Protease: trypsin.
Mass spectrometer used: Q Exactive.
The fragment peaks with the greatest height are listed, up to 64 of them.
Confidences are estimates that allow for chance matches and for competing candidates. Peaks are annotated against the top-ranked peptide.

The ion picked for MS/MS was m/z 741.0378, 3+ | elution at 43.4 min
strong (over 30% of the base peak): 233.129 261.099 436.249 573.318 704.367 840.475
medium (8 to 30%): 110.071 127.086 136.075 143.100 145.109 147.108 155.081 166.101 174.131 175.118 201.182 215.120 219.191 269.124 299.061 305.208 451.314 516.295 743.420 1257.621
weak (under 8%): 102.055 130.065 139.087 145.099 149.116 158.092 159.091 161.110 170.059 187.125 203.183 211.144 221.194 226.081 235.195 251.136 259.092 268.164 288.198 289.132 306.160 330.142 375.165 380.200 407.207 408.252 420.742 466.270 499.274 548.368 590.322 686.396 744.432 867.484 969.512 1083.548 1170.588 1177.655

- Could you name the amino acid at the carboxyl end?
  R (arginine).

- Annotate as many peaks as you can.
  436.249: b1, 840.475: y8, 704.367: b4, 573.318: y5, 155.081: int(PG), 269.124: int(PGN), 743.420: y7, 175.118: y1, 305.208: whole tag, 136.075: Y immonium, 1257.621: y12, 516.295: y4, 127.086: int(PG-CO), 590.322: b3, 289.132: y2-NH3, 686.396: y6, 969.512: y9, 1170.588: y11, 408.252: a1, 268.164: int(PGI), 1083.548: y10, 306.160: y2, 375.165: int(NPY), 499.274: y4-NH3, 420.742: y8++, 158.092: y1-NH3, 211.144: int(PL), 102.055: E immonium

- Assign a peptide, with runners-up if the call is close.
  [iTRAQ8plex]-MPGNPYSSNEPGIGPLMR
Conf.: 0.99